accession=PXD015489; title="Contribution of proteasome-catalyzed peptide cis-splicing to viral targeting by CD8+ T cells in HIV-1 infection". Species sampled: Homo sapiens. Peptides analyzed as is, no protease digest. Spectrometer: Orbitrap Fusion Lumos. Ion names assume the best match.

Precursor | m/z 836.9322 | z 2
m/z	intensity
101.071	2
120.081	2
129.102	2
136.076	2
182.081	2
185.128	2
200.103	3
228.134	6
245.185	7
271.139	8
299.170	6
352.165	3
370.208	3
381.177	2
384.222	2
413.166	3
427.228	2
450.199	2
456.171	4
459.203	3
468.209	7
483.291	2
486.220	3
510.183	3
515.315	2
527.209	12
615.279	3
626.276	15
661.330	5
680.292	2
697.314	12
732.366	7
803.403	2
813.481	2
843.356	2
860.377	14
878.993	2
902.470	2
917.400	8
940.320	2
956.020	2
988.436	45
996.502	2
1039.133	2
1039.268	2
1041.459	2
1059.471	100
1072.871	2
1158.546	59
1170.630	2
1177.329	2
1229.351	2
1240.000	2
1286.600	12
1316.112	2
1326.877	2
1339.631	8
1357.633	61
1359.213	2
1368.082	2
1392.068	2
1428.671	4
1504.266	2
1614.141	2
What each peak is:
* 245.185 = y(2) +IL
* 515.315 = y(5) +QAA
* 813.481 = y(9)
* 456.171 = b(4)
* 527.209 = b(5) +A
* 626.276 = b(6) +V
* 697.314 = b(7) +A
* 860.377 = b(8) +Y
* 917.400 = b(9) +G
* 988.436 = b(10) +A
* 1059.471 = b(11) +A
* 1158.546 = b(12) +V
* 1286.600 = b(13) +Q
* 1357.633 = b(14) +A
* 1428.671 = b(15) +A
* 510.183 = b(5)-NH3
* 680.292 = b(7)-NH3
* 843.356 = b(8)-NH3
* 1041.459 = b(11)-H2O
* 1339.631 = b(14)-H2O
* 185.128 = int(AI)
* 200.103 = int(QA)
* 228.134 = int(VQ)
* 271.139 = int(QAA)
* 299.170 = int(AVQ)
* 370.208 = int(AAVQ)
* 384.222 = int(QAAI)
* 413.166 = int(PDEA)
* 101.071 = Q immonium
* 136.076 = Y immonium
Candidate sequences:
  NPDEAVAYGAAVQAAIL [very high, 99%]
Precursor mass error: +1.8 ppm
Backbone bonds with an ion: 12 of 16
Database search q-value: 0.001
Measured neutral mass: 1671.850 Da